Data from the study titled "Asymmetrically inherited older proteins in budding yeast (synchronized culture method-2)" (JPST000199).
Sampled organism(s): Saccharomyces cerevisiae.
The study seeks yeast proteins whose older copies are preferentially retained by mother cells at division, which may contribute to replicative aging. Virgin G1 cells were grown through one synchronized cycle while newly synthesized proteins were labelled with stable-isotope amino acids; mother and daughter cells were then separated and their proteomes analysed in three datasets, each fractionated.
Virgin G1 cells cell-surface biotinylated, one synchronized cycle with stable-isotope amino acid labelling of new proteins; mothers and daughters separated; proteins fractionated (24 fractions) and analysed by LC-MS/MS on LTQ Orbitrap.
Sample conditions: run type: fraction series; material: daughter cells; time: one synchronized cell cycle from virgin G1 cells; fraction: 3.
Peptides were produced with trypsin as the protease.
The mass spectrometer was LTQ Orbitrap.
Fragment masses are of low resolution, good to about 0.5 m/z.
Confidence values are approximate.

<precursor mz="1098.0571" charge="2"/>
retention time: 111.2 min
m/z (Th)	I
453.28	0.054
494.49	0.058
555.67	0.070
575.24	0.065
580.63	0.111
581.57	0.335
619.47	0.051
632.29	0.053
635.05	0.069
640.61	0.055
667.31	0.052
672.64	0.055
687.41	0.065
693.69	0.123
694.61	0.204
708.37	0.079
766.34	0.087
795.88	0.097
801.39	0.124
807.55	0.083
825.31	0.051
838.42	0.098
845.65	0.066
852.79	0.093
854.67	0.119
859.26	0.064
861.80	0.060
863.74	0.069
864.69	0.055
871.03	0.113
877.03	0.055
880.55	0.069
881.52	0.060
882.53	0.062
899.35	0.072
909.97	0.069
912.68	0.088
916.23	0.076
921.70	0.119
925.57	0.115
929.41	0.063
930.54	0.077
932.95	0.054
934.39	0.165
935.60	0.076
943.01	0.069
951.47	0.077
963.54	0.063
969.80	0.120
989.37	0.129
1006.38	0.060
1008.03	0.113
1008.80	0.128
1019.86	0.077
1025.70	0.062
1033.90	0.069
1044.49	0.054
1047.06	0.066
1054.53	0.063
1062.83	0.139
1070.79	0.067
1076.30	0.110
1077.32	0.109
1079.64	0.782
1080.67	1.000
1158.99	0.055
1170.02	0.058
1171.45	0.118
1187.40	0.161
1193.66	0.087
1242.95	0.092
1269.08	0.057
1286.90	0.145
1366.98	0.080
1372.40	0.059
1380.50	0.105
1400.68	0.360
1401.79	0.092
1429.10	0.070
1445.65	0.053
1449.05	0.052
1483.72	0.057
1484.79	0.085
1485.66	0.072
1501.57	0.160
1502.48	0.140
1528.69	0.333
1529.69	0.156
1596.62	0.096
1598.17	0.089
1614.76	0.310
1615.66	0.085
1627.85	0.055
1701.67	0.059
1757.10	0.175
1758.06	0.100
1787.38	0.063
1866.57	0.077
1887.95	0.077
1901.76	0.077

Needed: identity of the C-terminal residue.
R, that is, arginine.

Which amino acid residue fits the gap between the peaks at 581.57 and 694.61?
Here the gap is 113.04, a match for leucine or isoleucine (L/I) with its residue mass of 113.08.

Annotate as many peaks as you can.
494.49 is y4 | 581.57 is y5 | 667.31 is b5 | 694.61 is y6 | 807.55 is y7 | 921.70 is y8 | 1006.38 is b8-H2O | 1008.80 is y9 | 1187.40 is b9 | 1286.90 is y11 | 1400.68 is y12 | 1401.79 is y12 iso1 | 1483.72 is b12-H2O | 1484.79 is b12-NH3 | 1485.66 is b12-NH3 iso1 | 1501.57 is b12 | 1502.48 is b12 iso1 | 1528.69 is y13 | 1529.69 is y13 iso1 | 1614.76 is b13 | 1615.66 is b13 iso1 | 1701.67 is b14 | 1757.10 is y15 | 1758.06 is y15 iso1 | 1901.76 is b16

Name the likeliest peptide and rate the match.
  YFQDIQNDYSNIISTVLR(+6.02) (prob. 0.99)

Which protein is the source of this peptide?
Cytoplasmic tRNA 2-thiolation protein 2 (NCS2, P53923), residues 331 to 348.

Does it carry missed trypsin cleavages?
The peptide contains none.

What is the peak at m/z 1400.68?
The peak at m/z 1400.68 belongs to y12, i.e. the last 12 residues (NDYSNIISTVLR), charge 1+.

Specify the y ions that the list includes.
y4, y5, y6, y7, y8, y9, y11, y12, y13 and y15.